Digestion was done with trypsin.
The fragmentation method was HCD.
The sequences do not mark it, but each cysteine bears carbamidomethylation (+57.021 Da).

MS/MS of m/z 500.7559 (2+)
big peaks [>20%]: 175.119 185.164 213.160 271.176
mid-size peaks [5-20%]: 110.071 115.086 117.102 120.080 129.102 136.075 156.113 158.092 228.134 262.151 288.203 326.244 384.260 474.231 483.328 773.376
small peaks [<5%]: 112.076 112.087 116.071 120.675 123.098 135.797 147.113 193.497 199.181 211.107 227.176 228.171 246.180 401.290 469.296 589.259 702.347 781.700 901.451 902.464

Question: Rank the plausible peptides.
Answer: VQAIDPDSR
Estimated confidence: confident, 99%
Competing matches: -

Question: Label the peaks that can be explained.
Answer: imm(R-17) (112.09); y1-17 (158.09); y1 (175.12); b2-17 (211.11); b2 (228.13); y2 (262.15); a3 (271.18); y4 (474.23); y5 (589.26); y6 (702.35); y7 (773.38)

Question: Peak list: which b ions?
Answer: b2.